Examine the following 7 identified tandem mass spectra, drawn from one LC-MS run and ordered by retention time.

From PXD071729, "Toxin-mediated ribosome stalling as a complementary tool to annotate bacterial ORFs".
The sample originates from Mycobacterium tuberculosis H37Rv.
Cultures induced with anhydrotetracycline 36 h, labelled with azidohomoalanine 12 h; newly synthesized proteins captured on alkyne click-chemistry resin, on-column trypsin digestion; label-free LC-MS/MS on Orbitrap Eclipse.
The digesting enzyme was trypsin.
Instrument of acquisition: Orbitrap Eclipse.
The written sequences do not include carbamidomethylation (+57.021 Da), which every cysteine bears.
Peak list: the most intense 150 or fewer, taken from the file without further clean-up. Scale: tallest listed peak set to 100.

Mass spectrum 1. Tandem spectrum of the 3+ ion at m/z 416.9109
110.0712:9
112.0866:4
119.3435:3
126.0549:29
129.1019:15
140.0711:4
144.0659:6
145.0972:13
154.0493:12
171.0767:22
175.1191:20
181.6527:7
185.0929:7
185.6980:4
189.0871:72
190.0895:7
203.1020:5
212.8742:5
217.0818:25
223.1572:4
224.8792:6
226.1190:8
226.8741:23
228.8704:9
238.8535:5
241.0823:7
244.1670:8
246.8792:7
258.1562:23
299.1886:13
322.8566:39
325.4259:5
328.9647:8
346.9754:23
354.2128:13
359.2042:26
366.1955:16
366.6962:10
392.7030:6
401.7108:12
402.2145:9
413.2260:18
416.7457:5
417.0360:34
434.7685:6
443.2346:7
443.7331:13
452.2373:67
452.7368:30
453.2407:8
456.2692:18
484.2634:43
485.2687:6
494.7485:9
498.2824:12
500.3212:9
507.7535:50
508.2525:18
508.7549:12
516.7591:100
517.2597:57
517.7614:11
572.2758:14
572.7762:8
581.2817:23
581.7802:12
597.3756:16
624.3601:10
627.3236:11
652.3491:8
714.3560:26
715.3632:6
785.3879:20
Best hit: RAANAPAPGAKPK
How sure: very likely, 90%
Fragment annotation:
112.0866  R-NH3 immonium
129.1019  y1-H2O
244.1670  y2
299.1886  b3
366.1955  b8-H2O^2+
366.6962  b8-H2O^2+ iso1
413.2260  b4
456.2692  a5
484.2634  b5
485.2687  b5 iso1
500.3212  y5
597.3756  y6
624.3601  a7
652.3491  b7

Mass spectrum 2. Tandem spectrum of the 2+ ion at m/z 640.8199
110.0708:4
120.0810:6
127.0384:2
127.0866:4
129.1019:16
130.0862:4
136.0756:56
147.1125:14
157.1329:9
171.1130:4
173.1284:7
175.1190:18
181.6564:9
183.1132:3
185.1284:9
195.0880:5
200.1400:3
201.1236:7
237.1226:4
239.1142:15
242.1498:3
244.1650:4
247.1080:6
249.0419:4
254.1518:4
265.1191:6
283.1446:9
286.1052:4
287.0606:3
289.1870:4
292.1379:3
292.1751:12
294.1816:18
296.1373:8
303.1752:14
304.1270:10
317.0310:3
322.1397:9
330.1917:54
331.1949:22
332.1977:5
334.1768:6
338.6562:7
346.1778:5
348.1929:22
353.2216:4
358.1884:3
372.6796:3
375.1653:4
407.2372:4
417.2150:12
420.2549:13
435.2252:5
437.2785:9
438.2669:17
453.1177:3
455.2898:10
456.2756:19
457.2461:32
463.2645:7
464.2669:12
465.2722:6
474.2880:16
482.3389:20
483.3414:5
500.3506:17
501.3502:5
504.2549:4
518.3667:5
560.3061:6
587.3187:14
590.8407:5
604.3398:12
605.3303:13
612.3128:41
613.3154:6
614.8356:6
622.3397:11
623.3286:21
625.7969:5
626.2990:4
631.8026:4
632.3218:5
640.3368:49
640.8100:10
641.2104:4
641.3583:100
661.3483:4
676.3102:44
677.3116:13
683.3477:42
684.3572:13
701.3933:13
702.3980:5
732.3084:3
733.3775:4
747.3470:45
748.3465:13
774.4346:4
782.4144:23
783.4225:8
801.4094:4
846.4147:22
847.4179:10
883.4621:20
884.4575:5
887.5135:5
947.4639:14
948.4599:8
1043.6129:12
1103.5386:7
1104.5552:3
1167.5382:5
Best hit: LGYTVAPM[Oxidation]EQR
How sure: near certain, 99%
Fragment annotation:
136.0756  Y immonium
171.1130  b2
175.1190  y1
303.1752  y2
304.1270  int GYT-H2O
322.1397  int GYT
334.1768  b3
338.6562  y5^2+
417.2150  b4-H2O
435.2252  b4
587.3187  b6-H2O
605.3303  b6
612.3128  y5-CH4SO
613.3154  y5-CH4SO iso1
676.3102  y5
677.3116  y5 iso1
683.3477  y6-CH4SO
684.3572  y6-CH4SO iso1
747.3470  y6
748.3465  y6 iso1
782.4144  y7-CH4SO
783.4225  y7-CH4SO iso1
846.4147  y7
847.4179  y7 iso1
883.4621  y8-CH4SO
884.4575  y8-CH4SO iso1
947.4639  y8
948.4599  y8 iso1
1167.5382  y10
Probably mixed in: THGVILTEAAAAK/2 at m/z 641.36, with y1 147.1125, b2 239.1142, y3 289.1870, b3 296.1373, y6 560.3061, y7 661.3483, y8 774.4346, y11 1043.6129

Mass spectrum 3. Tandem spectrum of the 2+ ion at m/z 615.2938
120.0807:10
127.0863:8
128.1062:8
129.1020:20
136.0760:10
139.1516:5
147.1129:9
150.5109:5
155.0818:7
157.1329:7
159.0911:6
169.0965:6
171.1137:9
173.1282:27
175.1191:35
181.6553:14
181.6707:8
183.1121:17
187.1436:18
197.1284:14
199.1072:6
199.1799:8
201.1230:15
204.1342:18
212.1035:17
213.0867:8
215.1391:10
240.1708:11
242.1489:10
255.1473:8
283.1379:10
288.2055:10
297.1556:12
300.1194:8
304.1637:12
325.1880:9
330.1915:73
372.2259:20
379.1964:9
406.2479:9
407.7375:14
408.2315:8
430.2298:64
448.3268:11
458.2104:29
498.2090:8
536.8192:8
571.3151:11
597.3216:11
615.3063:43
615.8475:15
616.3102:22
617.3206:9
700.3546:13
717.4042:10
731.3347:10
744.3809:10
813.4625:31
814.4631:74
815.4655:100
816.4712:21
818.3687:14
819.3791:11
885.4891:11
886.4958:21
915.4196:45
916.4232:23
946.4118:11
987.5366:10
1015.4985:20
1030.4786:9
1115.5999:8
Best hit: VTNPSDWPEGK
How sure: near certain, 99%
Fragment annotation:
129.1020  y1-H2O
147.1129  y1
159.0911  W immonium
173.1282  a2
183.1121  b2-H2O
201.1230  b2
204.1342  y2
297.1556  b3-H2O
300.1194  int PSD
430.2298  y4
458.2104  y8^2+
731.3347  y6
818.3687  y7
819.3791  y7 iso1
915.4196  y8
916.4232  y8 iso1

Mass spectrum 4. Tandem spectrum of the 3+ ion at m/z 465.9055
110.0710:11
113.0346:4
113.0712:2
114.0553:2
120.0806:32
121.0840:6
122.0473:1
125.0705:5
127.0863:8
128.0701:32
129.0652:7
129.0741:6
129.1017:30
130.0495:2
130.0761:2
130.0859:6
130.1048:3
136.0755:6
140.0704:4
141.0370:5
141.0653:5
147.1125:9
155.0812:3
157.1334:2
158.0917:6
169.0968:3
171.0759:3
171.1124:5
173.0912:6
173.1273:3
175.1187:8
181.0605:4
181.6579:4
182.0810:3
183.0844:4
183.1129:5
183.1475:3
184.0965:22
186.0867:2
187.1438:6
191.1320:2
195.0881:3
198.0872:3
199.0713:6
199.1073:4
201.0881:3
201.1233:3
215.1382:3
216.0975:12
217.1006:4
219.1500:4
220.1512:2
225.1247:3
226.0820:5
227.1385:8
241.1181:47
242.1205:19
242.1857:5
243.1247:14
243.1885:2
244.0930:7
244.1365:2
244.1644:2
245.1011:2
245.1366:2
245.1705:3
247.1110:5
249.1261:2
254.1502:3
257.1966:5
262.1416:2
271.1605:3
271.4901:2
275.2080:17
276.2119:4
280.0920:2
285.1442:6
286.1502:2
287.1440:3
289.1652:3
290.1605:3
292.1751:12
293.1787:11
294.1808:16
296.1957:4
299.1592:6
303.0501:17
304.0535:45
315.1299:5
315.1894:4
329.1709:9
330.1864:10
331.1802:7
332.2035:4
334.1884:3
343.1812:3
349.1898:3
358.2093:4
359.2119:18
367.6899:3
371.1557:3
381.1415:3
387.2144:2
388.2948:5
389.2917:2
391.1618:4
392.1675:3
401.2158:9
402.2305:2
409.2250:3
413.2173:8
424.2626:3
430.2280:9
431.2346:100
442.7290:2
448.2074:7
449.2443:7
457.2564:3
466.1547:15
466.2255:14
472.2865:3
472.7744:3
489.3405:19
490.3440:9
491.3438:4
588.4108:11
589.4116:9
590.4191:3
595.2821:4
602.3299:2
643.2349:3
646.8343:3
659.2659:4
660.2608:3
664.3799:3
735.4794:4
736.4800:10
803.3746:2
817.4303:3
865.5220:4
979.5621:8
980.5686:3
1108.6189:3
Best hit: HGTLLAAHFGEDK
How sure: very likely, 90%
Fragment annotation:
110.0710  H immonium
120.0806  F immonium
121.0840  F immonium iso1
129.1017  y1-H2O
130.0859  y1-NH3
147.1125  y1
195.0881  b2
262.1416  y2
401.2158  b8^2+
409.2250  b4
448.2074  y4
595.2821  y5
664.3799  b7
803.3746  y7
Probably mixed in: TNAENEFVTIKK/3 at m/z 465.25, with b2 216.0975, y2 275.2080, y3 388.2948, y4 489.3405, y5 588.4108, b6 659.2659, y6 735.4794

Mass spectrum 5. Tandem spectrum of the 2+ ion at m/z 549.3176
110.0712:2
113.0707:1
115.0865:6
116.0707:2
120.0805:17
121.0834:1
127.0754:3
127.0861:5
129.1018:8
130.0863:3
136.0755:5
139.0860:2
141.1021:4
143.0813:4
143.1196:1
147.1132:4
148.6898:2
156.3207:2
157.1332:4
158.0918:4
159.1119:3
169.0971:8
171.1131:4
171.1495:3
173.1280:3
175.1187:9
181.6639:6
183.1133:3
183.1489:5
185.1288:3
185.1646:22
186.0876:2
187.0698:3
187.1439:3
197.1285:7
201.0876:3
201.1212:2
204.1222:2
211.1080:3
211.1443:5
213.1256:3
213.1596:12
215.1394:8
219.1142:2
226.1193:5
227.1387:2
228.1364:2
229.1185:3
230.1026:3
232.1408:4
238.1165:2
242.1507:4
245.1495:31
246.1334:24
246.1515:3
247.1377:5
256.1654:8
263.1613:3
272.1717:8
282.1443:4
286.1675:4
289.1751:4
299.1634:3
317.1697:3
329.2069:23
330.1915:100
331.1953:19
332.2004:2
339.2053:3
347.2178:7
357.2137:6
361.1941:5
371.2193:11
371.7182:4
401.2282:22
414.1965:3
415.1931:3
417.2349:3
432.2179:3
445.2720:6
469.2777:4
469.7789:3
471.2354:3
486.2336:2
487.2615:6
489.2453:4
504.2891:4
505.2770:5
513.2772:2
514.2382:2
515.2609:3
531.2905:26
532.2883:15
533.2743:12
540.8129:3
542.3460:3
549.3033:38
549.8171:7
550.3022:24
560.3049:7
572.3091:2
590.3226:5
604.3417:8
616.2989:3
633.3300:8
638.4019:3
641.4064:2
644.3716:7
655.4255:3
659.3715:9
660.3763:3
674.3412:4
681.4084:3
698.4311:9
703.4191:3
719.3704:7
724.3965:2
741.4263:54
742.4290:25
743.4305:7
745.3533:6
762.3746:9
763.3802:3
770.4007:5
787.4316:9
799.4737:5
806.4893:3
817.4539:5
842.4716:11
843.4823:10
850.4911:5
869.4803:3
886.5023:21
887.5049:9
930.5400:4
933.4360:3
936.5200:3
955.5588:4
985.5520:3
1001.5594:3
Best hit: AALTPLVQER
How sure: near certain, 99%
Fragment annotation:
115.0865  a2
143.0813  b2
158.0918  y1-NH3
175.1187  y1
256.1654  b3
339.2053  b4-H2O
357.2137  b4
371.2193  y6^2+
371.7182  y6^2+ iso1
415.1931  y3-NH3
432.2179  y3
469.2777  y8-H2O^2+
469.7789  y8-H2O^2+ iso1
513.2772  y4-H2O
531.2905  y4
540.8129  prec-NH3^2+
644.3716  y5
724.3965  y6-NH3
741.4263  y6
742.4290  y6 iso1
743.4305  y6 iso2
842.4716  y7
843.4823  y7 iso1
955.5588  y8

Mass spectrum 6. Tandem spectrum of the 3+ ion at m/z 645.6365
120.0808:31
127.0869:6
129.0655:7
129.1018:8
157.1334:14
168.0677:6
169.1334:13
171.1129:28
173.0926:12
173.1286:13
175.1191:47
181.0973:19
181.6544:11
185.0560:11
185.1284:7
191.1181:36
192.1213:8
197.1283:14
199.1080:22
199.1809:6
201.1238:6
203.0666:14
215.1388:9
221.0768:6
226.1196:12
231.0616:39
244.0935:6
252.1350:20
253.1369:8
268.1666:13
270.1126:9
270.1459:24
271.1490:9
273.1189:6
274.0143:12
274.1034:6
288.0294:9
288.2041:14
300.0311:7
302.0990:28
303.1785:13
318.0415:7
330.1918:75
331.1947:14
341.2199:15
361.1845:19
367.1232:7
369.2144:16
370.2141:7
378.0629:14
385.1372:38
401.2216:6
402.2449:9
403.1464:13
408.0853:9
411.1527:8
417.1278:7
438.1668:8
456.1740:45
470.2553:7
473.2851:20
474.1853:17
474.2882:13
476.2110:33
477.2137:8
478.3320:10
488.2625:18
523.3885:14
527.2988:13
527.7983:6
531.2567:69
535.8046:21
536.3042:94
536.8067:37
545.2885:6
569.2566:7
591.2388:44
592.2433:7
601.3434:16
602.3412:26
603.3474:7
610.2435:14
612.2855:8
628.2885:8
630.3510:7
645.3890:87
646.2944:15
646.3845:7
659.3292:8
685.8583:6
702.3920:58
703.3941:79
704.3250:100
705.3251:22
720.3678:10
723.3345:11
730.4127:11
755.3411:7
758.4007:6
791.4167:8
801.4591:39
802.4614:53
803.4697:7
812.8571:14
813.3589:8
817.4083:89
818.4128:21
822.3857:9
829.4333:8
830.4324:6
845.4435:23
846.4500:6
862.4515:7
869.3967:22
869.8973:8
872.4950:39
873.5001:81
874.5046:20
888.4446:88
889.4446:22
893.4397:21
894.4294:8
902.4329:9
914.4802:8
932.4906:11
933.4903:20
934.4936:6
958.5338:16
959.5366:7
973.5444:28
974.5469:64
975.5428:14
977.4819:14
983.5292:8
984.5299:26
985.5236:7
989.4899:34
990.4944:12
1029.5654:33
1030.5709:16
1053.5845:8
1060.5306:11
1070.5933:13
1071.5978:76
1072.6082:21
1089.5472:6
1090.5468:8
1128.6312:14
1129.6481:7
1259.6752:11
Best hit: MDDDAQMVAIDKDQLAR
How sure: very likely, 90%
Fragment annotation:
175.1191  y1
630.3510  y11^2+
685.8583  y12-NH3^2+
730.4127  y6
845.4435  y7
846.4500  y7 iso1
893.4397  y16-H2O^2+
902.4329  y16^2+
958.5338  y8
959.5366  y8 iso1
1029.5654  y9
1030.5709  y9 iso1
1128.6312  y10
1259.6752  y11
Probably mixed in: DDATAILDDADR/2 at m/z 645.79, with b2 231.0616, b3 302.0990, y3 361.1845, b4 403.1464, b5 474.1853, y4 476.2110, y5 591.2388, y7 817.4083, y8 888.4446, y9 989.4899, y10 1060.5306

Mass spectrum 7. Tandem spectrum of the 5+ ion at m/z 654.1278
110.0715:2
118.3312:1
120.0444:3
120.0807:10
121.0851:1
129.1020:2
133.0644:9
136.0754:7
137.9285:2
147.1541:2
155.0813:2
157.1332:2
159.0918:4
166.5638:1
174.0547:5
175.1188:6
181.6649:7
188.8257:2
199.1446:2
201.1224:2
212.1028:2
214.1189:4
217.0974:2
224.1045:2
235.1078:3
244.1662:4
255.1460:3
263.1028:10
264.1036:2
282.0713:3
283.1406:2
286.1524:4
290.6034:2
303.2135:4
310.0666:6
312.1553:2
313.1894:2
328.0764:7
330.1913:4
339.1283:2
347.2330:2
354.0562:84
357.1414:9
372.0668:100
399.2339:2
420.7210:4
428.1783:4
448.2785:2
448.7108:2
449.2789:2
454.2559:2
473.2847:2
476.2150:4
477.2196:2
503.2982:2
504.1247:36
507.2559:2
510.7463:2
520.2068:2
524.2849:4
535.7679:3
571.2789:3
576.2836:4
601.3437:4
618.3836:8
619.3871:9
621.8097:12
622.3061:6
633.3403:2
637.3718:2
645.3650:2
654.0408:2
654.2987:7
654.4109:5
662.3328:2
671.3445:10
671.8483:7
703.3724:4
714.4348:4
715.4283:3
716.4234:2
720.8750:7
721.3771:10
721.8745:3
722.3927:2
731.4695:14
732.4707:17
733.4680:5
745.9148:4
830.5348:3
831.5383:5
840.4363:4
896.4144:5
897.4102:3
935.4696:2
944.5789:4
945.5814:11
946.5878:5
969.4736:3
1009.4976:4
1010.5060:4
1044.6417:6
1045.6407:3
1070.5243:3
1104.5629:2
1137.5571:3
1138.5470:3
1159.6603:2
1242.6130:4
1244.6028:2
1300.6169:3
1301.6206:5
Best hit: WLVNGHETTVYPGSDAVVVTATEHAEAEKR
How sure: near certain, 99%
Fragment annotation:
110.0715  H immonium
136.0754  Y immonium
159.0918  W immonium
175.1188  y1
303.2135  y2
399.2339  b3
420.7210  y7^2+
503.2982  y4
510.7463  b9-H2O^2+
535.7679  y9^2+
571.2789  y10^2+
621.8097  y11^2+
622.3061  y11^2+ iso1
662.3328  y12-H2O^2+
671.3445  y12^2+
671.8483  y12^2+ iso1
703.3724  y6
720.8750  y13^2+
721.3771  y13^2+ iso1
721.8745  y13^2+ iso2
840.4363  y7
935.4696  y18^2+
969.4736  y8
1070.5243  y9
1137.5571  b10
1242.6130  y11
1300.6169  b11
Probably mixed in: FDVNVIGLTLSK/2 at m/z 653.37, with b2 263.1028, y4 448.2785, b4 476.2150, y6 618.3836, y7 731.4695, y8 830.5348, y9 944.5789